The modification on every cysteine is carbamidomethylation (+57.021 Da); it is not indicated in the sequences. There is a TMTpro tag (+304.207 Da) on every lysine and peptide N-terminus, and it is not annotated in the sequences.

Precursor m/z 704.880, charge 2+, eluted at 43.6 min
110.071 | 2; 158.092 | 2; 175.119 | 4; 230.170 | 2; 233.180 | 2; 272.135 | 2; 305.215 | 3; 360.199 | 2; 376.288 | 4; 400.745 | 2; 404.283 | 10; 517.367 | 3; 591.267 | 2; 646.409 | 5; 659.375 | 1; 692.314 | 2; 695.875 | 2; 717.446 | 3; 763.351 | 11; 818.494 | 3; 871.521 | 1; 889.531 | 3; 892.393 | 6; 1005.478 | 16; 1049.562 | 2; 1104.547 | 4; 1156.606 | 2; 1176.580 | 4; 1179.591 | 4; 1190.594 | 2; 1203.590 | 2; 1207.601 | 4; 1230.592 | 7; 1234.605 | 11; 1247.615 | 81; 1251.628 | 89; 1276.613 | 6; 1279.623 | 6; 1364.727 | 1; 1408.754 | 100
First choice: VLEATACAGGR, probability 0.99
Elemental formula: C52[13C]7H102N16[15N]2O19S
Calculated mass: 1407.7465 Da
Backbone bonds with an ion: 8 of 10
Protein: Polyamine oxidase (Paox, A0A8I6AEP5)
Protein positions: 96-106
Species: Rattus norvegicus
Residues whose order the peaks leave open: A8-G10
Peak annotations:
110.071 | 2 = ?; 158.092 | 2 = y1-17; 175.119 | 4 = y1; 230.170 | 2 = ?; 233.180 | 2 = ?; 272.135 | 2 = y3-17; 305.215 | 3 = whole tag; 360.199 | 2 = y4; 376.288 | 4 = a1; 400.745 | 2 = ?; 404.283 | 10 = b1; 517.367 | 3 = b2; 591.267 | 2 = y6; 646.409 | 5 = b3; 659.375 | 1 = ?; 692.314 | 2 = y7; 695.875 | 2 = parent-18^2+; 717.446 | 3 = b4; 763.351 | 11 = y8; 818.494 | 3 = b5; 871.521 | 1 = b6-18; 889.531 | 3 = b6; 892.393 | 6 = y9; 1005.478 | 16 = y10; 1049.562 | 2 = b7; 1104.547 | 4 = ?; 1156.606 | 2 = ?; 1176.580 | 4 = ?; 1179.591 | 4 = ?; 1190.594 | 2 = ?; 1203.590 | 2 = ?; 1207.601 | 4 = ?; 1230.592 | 7 = ?; 1234.605 | 11 = ?; 1247.615 | 81 = ?; 1251.628 | 89 = ?; 1276.613 | 6 = ?; 1279.623 | 6 = ?; 1364.727 | 1 = ?; 1408.754 | 100 = parent

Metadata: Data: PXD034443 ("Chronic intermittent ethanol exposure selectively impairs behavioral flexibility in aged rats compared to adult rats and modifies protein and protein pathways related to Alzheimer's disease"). Sample organism: Rattus norvegicus. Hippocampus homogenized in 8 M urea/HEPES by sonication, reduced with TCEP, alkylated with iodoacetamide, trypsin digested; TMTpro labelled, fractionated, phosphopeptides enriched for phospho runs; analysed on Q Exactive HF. Sample details: material: hippocampus; time: aged (70 weeks old at start); tmt mix: ethanol gavage and water gavage rats; fraction: 2. Digested with trypsin. Spectrometer: Q Exactive HF.